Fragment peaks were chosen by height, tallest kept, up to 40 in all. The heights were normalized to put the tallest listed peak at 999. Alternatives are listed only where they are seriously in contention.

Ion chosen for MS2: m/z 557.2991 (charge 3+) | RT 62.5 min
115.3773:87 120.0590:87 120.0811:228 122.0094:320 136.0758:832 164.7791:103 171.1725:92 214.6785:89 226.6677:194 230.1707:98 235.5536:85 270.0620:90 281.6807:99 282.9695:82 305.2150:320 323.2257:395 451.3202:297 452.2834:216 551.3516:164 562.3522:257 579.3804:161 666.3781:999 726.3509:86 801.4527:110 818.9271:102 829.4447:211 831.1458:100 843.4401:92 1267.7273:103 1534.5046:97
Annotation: 451.3202 y_1 +K[+304.2071], 579.3804 y_2 +Q, 452.2834 b_1 +[+304.2071]-F, 551.3516 b_2 +V, 666.3781 b_3 +D, 829.4447 b_4 +Y, 562.3522 y_2-NH3, 281.6807 y_2-NH3(2+), 801.4527 a_4, 120.0811 immonium F, 136.0758 immonium Y, 305.2150 tag ion
Candidates:
* [+304.2071]-FVDYC[+45.9877]LQK[+304.2071] (high)
Elemental formula: C64[13C]14H122N12[15N]4O19S2
Explained intensity: 63%
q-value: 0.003
Organism: Homo sapiens
Residues the ladder does not order: C5-L6

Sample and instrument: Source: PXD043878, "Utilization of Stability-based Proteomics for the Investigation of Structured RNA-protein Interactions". Taxon: Homo sapiens. Experimental condition: strain: LNCaP; material: nuclear lysate. Digestion was done with trypsin. Tandem mass spectra were obtained on Orbitrap Exploris 480 by means of HCD fragmentation.